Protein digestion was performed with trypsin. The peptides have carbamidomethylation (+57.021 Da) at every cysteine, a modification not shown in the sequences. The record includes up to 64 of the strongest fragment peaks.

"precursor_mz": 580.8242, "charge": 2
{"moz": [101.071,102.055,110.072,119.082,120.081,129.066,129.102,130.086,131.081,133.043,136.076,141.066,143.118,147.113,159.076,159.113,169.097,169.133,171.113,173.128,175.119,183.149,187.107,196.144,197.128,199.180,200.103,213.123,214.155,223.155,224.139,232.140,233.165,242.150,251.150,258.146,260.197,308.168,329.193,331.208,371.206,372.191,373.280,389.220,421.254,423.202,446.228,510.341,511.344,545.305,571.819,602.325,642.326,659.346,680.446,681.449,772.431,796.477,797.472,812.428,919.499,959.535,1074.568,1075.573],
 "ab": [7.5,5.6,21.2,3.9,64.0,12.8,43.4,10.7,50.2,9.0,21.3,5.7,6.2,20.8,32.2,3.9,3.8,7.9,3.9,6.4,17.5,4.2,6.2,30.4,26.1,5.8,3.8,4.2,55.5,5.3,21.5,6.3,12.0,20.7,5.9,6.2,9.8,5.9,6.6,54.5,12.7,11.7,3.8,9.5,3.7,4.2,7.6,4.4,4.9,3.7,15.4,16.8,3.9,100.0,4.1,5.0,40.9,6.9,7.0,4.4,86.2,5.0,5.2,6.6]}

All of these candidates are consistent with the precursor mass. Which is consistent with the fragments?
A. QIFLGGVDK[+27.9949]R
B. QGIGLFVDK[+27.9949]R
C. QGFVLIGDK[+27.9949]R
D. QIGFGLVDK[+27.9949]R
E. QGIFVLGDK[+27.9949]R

A

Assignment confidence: 90%
Fragment assignments: 101.071 -> a1, 120.081 -> F immonium, 143.118 -> int LG-CO, 171.113 -> int LG, 175.119 -> y1, 214.155 -> a2, 224.139 -> b2-H2O, 242.150 -> b2, 331.208 -> y2, 371.206 -> b3-H2O, 372.191 -> b3-NH3, 389.220 -> b3, 545.305 -> y4, 571.819 -> p-H2O(2+), 602.325 -> y5, 642.326 -> y6-NH3, 659.346 -> y6, 772.431 -> y7, 812.428 -> b8-H2O, 919.499 -> y8